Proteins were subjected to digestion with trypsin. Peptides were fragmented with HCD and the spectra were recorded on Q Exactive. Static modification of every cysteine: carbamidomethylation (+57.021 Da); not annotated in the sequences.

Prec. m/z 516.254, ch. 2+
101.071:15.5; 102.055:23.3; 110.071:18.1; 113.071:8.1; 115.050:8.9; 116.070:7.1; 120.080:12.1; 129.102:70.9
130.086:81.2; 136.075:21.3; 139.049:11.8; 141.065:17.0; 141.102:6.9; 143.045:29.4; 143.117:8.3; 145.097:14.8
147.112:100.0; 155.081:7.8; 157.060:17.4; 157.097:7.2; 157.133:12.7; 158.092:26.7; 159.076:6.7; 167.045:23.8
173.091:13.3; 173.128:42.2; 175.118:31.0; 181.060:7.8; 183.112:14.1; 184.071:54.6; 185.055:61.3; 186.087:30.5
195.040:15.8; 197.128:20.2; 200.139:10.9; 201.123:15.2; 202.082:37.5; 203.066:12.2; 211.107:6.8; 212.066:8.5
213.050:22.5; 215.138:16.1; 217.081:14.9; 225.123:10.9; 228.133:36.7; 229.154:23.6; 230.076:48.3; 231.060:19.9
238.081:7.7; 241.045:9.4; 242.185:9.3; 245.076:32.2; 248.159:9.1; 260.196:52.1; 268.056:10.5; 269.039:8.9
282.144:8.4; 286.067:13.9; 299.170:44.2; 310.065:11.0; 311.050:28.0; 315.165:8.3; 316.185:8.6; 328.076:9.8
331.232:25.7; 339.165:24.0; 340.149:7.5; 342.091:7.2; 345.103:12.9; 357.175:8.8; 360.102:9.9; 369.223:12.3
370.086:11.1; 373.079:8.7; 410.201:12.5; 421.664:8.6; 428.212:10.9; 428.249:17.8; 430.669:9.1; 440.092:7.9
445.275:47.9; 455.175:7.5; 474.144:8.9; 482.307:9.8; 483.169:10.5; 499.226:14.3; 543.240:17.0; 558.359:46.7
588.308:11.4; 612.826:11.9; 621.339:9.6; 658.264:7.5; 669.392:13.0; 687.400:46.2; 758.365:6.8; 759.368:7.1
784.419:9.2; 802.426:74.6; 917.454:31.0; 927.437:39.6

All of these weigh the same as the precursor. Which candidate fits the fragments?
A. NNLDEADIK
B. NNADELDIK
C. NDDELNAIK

NDDELNAIK, candidate C. The matched b and y ions number 3 for A, 3 for B and 11 for C.

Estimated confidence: 99%
Peak identities:
102.055: immonium E
129.102: y1-H2O
130.086: y1-NH3
147.112: y1
202.082: a2
212.066: b2-H2O
213.050: b2-NH3
230.076: b2
242.185: y2-H2O
260.196: y2
299.170: internal LNA
328.076: b3-NH3
331.232: y3
339.165: internal ELN-H2O
342.091: internal DDE-H2O
345.103: b3
357.175: internal ELN
360.102: internal DDE
428.212: internal ELNA
428.249: y4-NH3
445.275: y4
474.144: b4
558.359: y5
669.392: y6-H2O
687.400: y6
784.419: y7-H2O
802.426: y7
917.454: y8